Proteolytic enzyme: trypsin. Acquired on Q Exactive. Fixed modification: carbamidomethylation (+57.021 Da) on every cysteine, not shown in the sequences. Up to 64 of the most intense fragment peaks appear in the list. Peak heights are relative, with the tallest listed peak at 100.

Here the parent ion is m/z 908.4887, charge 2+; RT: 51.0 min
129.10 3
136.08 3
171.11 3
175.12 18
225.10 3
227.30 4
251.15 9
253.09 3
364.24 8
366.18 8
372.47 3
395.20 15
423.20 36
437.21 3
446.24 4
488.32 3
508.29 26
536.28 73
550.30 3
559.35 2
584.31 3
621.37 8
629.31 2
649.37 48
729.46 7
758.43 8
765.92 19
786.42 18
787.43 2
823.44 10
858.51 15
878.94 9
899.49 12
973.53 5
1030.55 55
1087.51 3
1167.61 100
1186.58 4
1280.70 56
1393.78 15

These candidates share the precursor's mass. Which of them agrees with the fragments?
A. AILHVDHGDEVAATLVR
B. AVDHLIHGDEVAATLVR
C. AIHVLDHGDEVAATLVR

The answer is AVDHLIHGDEVAATLVR, option B.

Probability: 99%
Interpreted peaks: b(2) 171.11, y(1) 175.12, internal DH-CO 225.10, internal HL 251.15, internal DH 253.09, internal HLI 364.24, internal DHL 366.18, a(4) 395.20, b(4) 423.20, y(4) 488.32, a(5) 508.29, b(5) 536.28, y(5) 559.35, y(11)(2+) 584.31, a(6) 621.37, b(12)(2+) 629.31, b(6) 649.37, y(7) 729.46, a(7) 758.43, y(14)(2+) 765.92, b(7) 786.42, y(15)(2+) 823.44, y(8) 858.51, precursor-H2O(2+) 899.49, y(9) 973.53, y(10) 1030.55, b(10) 1087.51, y(11) 1167.61, b(11) 1186.58, y(12) 1280.70, y(13) 1393.78